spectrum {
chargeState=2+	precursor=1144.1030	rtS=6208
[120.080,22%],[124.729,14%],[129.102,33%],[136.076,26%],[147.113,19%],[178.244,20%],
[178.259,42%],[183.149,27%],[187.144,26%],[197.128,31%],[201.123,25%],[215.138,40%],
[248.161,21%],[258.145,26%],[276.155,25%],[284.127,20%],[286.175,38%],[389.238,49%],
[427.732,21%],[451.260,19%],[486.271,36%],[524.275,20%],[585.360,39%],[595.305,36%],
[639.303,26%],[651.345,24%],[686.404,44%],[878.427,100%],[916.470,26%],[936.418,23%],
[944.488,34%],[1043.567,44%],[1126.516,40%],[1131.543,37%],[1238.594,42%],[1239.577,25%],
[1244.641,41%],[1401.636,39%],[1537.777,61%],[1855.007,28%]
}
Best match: TLAFAFVGHVLNTDDTPVIEK (confidence 0.99)
Modified residues: none; Calculated mass: 2286.1896 Da; Share of listed intensity explained: 53%; Bond coverage: 13 of 20; Order taken from the database: T1-L2, F4-F6, G8-H9, N12-T13, P17-V18
Assigned peaks: 1537.777 [y14], 389.238 [y3], 686.404 [y6], 1043.567 [b10], 1244.641 [y11], 215.138 [b2], 585.360 [y5], 286.175 [b3], 1131.543 [y10], 486.271 [b5-H2O], 944.488 [b9], 129.102 [y1-H2O], 197.128 [b2-H2O], 258.145 [y2-H2O], 916.470 [y8], 187.144 [a2], 276.155 [y2], 651.345 [b6], 120.080 [immonium F], 147.113 [y1]

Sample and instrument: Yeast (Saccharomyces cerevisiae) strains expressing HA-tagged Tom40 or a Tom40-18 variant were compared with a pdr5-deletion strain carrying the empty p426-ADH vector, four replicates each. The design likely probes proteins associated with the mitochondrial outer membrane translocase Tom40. Sample conditions: organism: Saccharomyces cerevisiae. Proteins were digested with trypsin. MS/MS fragmentation: HCD.